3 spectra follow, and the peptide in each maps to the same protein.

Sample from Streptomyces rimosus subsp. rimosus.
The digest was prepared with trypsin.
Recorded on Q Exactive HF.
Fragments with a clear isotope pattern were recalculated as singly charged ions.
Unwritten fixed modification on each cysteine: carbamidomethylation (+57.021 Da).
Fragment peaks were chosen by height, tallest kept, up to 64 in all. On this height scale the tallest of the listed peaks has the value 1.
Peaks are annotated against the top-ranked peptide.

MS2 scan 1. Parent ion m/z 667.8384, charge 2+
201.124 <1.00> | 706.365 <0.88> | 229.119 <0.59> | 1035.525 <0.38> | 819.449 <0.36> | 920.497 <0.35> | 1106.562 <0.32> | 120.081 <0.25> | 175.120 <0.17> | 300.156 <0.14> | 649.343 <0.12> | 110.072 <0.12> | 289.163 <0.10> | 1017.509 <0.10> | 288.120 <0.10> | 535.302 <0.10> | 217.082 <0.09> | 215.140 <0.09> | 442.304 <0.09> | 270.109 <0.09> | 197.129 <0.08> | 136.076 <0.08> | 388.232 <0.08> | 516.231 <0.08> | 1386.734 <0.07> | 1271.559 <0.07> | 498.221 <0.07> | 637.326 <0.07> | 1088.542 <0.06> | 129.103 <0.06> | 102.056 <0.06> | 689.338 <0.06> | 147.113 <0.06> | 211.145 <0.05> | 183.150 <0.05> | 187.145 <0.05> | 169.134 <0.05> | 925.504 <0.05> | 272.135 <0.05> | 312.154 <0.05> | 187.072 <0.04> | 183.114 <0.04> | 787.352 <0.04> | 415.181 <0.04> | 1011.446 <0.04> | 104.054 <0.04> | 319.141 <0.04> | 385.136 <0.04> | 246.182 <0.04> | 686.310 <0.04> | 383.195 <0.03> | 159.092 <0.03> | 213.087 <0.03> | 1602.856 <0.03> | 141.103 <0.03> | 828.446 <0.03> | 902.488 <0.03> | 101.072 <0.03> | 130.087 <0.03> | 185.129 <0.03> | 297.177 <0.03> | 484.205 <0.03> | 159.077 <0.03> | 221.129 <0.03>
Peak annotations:
- 175.120: y1
- 289.163: y2
- 388.232: y3
- 535.302: y4
- 649.343: y5
- 706.365: y6
- 819.449: y7
- 920.497: y8
- 1035.525: y9
- 1106.562: y10
- 229.119: b2
- 300.156: b3
- 415.181: b4
- 516.231: b5
- 272.135: y2-NH3
- 689.338: y6-NH3
- 902.488: y8-H2O
- 1017.509: y9-H2O
- 1088.542: y10-H2O
- 498.221: b5-H2O
- 201.124: a2
- 159.077: AD-CO internal
- 185.129: LA internal
- 187.072: AD internal
- 187.145: TL-CO internal
- 197.129: TL-H2O internal
- 215.140: TL internal
- 217.082: DT internal
- 270.109: ADT-H2O internal
- 288.120: ADT internal
- 319.141: GNF internal
- 120.081: imm F
Possible sequences:
1. DLADTLGNFVNR (99%)

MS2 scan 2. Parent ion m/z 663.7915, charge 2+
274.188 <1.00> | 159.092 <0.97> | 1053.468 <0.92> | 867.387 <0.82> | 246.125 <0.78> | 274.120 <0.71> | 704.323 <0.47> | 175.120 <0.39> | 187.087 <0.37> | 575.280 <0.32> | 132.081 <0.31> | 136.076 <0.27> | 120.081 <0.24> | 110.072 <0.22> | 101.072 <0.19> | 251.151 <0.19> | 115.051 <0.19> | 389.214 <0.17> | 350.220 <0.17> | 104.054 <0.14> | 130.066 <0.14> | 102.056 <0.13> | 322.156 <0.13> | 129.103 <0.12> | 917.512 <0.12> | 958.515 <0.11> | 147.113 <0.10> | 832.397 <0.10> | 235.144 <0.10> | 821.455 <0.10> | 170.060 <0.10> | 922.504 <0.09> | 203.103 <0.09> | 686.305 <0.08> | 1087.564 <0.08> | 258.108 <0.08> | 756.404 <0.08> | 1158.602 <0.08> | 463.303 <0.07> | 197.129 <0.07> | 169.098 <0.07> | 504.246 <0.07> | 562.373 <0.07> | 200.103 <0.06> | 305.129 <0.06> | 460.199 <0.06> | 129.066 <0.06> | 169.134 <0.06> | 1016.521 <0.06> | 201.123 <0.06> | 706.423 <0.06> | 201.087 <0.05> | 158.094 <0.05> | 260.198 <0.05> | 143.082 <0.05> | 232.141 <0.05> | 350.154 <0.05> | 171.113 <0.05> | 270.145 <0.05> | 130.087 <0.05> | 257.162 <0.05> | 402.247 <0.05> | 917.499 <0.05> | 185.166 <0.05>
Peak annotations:
- 175.120: y1
- 274.188: y2
- 389.214: y3
- 504.246: y4
- 575.280: y5
- 704.323: y6
- 867.387: y7
- 1053.468: y8
- 274.120: b2
- 460.199: b3
- 158.094: y1-NH3
- 257.162: y2-NH3
- 246.125: a2
- 201.087: EA internal
- 322.156: WY-CO internal
- 350.154: WY internal
- 102.056: imm E
- 136.076: imm Y
- 159.092: imm W
Possible sequences:
1. SWWYEADDVR (99%)

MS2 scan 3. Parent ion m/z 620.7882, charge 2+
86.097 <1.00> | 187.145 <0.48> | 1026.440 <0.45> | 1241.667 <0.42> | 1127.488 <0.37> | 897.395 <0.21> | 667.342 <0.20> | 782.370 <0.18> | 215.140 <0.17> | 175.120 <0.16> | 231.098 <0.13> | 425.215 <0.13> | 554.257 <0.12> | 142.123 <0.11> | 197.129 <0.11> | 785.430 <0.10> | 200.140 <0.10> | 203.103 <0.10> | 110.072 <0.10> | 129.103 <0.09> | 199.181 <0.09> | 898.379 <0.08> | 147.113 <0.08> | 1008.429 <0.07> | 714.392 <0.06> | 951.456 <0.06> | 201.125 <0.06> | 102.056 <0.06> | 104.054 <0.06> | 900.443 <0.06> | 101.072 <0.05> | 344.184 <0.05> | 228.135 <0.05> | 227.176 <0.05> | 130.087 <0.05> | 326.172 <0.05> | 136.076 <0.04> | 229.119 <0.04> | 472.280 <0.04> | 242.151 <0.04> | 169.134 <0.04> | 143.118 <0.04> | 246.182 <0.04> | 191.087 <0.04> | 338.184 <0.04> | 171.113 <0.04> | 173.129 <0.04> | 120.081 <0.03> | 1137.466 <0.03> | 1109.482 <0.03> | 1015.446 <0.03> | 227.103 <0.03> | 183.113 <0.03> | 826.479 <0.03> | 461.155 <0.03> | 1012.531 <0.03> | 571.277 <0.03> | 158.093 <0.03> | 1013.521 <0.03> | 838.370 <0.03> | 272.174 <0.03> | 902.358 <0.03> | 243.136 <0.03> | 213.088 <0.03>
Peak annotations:
- 175.120: y1
- 338.184: y2
- 425.215: y3
- 554.257: y4
- 667.342: y5
- 782.370: y6
- 897.395: y7
- 1026.440: y8
- 1127.488: y9
- 215.140: b2
- 344.184: b3
- 158.093: y1-NH3
- 1008.429: y8-H2O
- 1109.482: y9-H2O
- 197.129: b2-H2O
- 326.172: b3-H2O
- 187.145: a2
- 201.125: DL-CO internal
- 203.103: TE-CO internal
- 213.088: TE-H2O internal
- 229.119: DL internal
- 231.098: TE internal
- 243.136: LE internal
- 461.155: TEDD internal
- 86.097: imm L/I
- 102.056: imm E
- 136.076: imm Y
Possible sequences:
1. ITEDDLESYR (99%)

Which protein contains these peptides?
Methionine--tRNA ligase (metG, A0ABY3Z3T8).

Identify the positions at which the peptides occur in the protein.
SWWYEADDVR (286-295), DLADTLGNFVNR (392-403), ITEDDLESYR (553-562).

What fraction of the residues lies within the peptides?
Coverage 6% (32/569 residues).